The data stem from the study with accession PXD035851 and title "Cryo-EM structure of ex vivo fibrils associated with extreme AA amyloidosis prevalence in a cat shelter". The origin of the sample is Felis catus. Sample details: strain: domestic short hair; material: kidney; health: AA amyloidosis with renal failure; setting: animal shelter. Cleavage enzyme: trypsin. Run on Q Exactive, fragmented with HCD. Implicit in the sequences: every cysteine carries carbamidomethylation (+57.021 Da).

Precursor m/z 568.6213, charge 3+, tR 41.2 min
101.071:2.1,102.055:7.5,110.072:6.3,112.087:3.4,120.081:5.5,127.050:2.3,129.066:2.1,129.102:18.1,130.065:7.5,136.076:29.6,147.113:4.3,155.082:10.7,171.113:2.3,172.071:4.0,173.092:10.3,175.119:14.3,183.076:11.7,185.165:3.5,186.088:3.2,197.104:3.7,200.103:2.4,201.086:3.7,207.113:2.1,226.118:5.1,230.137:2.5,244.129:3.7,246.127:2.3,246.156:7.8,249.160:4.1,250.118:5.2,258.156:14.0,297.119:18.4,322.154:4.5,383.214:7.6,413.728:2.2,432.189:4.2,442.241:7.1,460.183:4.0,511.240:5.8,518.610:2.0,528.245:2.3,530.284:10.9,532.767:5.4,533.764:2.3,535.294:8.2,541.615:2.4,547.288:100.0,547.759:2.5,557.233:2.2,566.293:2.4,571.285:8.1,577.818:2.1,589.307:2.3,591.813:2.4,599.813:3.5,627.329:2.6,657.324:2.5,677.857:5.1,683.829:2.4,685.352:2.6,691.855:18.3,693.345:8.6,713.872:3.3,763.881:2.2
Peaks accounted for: 101.071 = imm Q, 102.055 = imm E, 112.087 = imm R-NH3, 175.119 = y1, 197.104 = b2-NH3, 258.156 = y2-CH4SO, 322.154 = y2, 413.728 = b7 2+, 442.241 = b4, 533.764 = b9-NH3 2+, 547.288 = p-CH4SO 3+, 571.285 = b5, 591.813 = b10 2+, 627.329 = b11 2+, 691.855 = b12 2+
Putative peptide: GRLDEVREQVAEM(ox)R
Certainty: highly likely, 90%
Mods: oxidation on M13
Calculated mass: 1702.8421 Da
Precursor error: +0.0 ppm
Intensity explained: 41%
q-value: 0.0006
Residues the ladder does not order: G1-D4, V6-R7, E8-V10